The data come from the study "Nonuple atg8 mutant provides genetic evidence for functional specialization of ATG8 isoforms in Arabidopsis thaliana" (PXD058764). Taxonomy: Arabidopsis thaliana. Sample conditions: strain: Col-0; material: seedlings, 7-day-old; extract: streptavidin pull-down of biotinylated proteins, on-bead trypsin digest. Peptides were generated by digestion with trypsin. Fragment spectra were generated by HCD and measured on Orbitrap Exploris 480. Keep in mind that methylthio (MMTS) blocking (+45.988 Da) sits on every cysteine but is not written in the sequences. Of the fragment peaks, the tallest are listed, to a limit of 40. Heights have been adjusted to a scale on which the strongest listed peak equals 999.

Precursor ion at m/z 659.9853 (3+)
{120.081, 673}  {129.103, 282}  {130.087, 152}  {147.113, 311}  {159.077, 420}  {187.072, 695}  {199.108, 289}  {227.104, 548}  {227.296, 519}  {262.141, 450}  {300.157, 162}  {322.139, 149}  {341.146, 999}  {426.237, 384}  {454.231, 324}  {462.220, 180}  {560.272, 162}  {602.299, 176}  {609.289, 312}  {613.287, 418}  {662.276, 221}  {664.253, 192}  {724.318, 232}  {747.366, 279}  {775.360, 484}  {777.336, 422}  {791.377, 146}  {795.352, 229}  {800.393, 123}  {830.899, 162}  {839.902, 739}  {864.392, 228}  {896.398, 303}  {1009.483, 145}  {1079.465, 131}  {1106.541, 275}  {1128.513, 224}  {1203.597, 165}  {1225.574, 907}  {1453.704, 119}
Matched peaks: 120.081 -> immonium F, 129.103 -> y1-H2O, 130.087 -> y1-NH3, 147.113 -> y1, 159.077 -> a2, 187.072 -> b2, 262.141 -> y2, 300.157 -> b3, 462.220 -> y4, 560.272 -> y15(3+), 602.299 -> y11(2+), 609.289 -> y5, 662.276 -> b6, 724.318 -> y6, 747.366 -> a7, 775.360 -> b7, 777.336 -> y7-H2O, 791.377 -> y14(2+), 795.352 -> y7, 830.899 -> y15-H2O(2+), 839.902 -> y15(2+), 896.398 -> y8, 1009.483 -> y9, 1106.541 -> y10, 1203.597 -> y11
Proposed sequence: DAIPENLPPLTADFAEDK plus a sodium ion in place of a proton (+21.982 Da), site not determined (prob. 0.90)
Source protein: Albumin (ALB, P02769) | Position in protein: 319-336 | Species: Bos taurus